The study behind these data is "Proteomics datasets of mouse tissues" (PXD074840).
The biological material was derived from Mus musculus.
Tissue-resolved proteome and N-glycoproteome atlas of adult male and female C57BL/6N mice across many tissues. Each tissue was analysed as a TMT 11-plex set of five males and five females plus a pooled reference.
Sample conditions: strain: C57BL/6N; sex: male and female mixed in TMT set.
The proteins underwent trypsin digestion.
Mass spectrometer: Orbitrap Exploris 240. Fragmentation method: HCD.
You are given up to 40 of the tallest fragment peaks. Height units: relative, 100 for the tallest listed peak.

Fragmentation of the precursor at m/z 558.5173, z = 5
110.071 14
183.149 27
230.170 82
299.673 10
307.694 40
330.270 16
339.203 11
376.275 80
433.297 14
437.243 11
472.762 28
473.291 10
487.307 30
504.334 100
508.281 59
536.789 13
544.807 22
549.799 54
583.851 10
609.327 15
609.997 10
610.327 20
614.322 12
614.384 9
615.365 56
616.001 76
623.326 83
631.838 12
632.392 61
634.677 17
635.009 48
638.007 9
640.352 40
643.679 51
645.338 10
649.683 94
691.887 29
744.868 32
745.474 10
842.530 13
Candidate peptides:
* [TMT6plex]-IRDQMAATEQDK[TMT6plex]TPLQQK[TMT6plex]	near certain, 99%
PTMs: a TMT 6/10/11-plex tag on the N-terminus, a TMT 6/10/11-plex tag on K12 and a TMT 6/10/11-plex tag on K18
Calculated mass: 2787.5521 Da
Precursor mass error: -0.7 ppm
Cleavages seen: 12 of 17
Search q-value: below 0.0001
Stretches of unproven order: I1-D3, Q4-M5, T8-E9, Q10-D11
Fragment annotation: intact tag = 230.17; b3++ = 307.69; int(PLQ) = 339.20; y1+ = 376.28; b5++ = 437.24; b6++ = 472.76; int(DK[TMT6plex]) = 473.29; y2-NH3+ = 487.31; y2+ = 504.33; b7++ = 508.28; b8-H2O++ = 549.80; b9-H2O++ = 614.32; b3+ = 614.38; y3-NH3+ = 615.37; b12+++ = 616.00; b9++ = 623.33; y3+ = 632.39; b13+++ = 649.68; b11++ = 744.87; y4+ = 745.47; y5+ = 842.53